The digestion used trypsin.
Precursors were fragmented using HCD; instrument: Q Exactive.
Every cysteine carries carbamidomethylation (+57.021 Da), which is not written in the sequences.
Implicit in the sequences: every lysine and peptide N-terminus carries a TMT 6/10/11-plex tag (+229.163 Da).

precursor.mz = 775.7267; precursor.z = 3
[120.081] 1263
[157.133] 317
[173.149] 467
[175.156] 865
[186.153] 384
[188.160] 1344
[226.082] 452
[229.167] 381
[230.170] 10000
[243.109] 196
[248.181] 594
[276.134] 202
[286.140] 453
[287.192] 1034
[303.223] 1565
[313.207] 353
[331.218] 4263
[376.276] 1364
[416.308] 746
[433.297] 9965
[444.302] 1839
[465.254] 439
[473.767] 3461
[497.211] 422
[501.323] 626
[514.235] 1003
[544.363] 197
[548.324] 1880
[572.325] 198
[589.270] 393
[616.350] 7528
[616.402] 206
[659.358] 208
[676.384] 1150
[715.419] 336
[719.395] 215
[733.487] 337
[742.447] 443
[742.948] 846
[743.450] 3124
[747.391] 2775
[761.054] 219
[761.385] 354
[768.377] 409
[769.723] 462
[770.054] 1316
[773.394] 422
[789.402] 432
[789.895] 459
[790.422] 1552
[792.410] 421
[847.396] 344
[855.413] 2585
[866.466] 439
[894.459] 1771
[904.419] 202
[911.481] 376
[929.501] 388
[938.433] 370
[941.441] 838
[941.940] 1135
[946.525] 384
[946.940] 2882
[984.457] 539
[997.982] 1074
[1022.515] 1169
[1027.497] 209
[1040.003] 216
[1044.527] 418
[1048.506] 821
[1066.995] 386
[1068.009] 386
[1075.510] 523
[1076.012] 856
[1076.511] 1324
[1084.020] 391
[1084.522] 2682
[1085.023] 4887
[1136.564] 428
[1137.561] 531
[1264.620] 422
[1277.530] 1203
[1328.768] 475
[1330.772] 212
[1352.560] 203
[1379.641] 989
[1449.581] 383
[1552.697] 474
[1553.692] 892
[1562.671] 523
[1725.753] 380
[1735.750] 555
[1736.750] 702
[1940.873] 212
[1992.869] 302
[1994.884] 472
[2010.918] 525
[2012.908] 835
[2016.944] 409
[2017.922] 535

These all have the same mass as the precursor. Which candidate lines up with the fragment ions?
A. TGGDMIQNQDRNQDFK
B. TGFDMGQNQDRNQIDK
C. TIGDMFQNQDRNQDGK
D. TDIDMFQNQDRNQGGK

Option C: TIGDMFQNQDRNQDGK. b and y ions matched in the spectrum: 4 for A, 3 for B, 23 for C and 5 for D.

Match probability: 99%
Labelled peaks: y_1 376.276; y_2 433.297; y_3 548.324; y_4 676.384; y_5 790.422; y_6 946.525; y_6^2+ 473.767; y_11^2+ 789.895; y_12^2+ 855.413; y_14^2+ 941.441; y_15^2+ 997.982; b_1 331.218; b_2 444.302; b_3 501.323; b_4 616.350; b_5 747.391; b_6 894.459; b_7 1022.515; b_8 1136.564; b_9 1264.620; b_10 1379.641; b_11^2+ 768.377; b_14^2+ 946.940; y_4-NH3 659.358; y_5-NH3 773.394; y_6-NH3 929.501; y_6-NH3^2+ 465.254; y_7-NH3 1044.527; y_13-NH3^2+ 904.419; b_14-NH3^2+ 938.433; a_1 303.223; a_2 416.308; a_5 719.395; a_6 866.466; prec-H2O^3+ 769.723; prec-NH3^3+ 770.054; int(QN) 243.109; int(FQ) 276.134; int(IGD) 286.140; int(NQDR) 514.235; F immonium 120.081; whole tag 230.170; y_14^2+ isotope 941.940; b_8 isotope 1137.561